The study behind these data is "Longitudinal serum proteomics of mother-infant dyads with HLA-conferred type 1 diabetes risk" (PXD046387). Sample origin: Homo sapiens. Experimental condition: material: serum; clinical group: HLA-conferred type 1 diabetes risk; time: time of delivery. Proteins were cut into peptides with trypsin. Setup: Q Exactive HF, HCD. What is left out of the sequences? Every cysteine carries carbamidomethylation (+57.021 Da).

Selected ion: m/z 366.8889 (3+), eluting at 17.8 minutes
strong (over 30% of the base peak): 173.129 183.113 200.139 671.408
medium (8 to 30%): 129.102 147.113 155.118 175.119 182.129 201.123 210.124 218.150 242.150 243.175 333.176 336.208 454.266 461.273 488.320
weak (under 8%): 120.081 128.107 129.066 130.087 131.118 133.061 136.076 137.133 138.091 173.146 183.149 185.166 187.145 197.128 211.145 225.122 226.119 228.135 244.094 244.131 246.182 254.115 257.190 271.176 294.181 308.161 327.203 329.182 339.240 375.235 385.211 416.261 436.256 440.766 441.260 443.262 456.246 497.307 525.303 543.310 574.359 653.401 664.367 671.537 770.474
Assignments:
y1 +K	147.113
y2 +A	218.150
y3 +D	333.176
y4 +K	461.273
y5 +L	574.359
y6 +P	671.408
y6++	336.208
y7 +V	770.474
b2 +SL	201.123
b3 +Q	329.182
b5 +VP	525.303
b8++ +LKD	441.260
y1-H2O	129.102
y1-NH3	130.087
y2-H2O	200.139
y4-H2O	443.262
y6-H2O	653.401
y6-H2O++	327.203
y8-H2O++	440.766
y9-H2O++	497.307
b2-H2O	183.113
b7-NH3++	375.235
a2	173.129
int. PL-CO	183.149
int. VP	197.128
int. PL	211.145
int. QV	228.135
int. LQ	242.150
int. KD	244.131
int. PLK	339.240
int. PLKD	454.266
Top hit: SLQVPLKDAK (99%)
Mods: none; Theoretical neutral mass: 1097.6445 Da; Precursor error: +0.4 ppm; Share of listed intensity explained: 71%; Bond coverage: 8 of 9; Observed mass: 1097.645 Da; Stretches of unproven order: S1-L2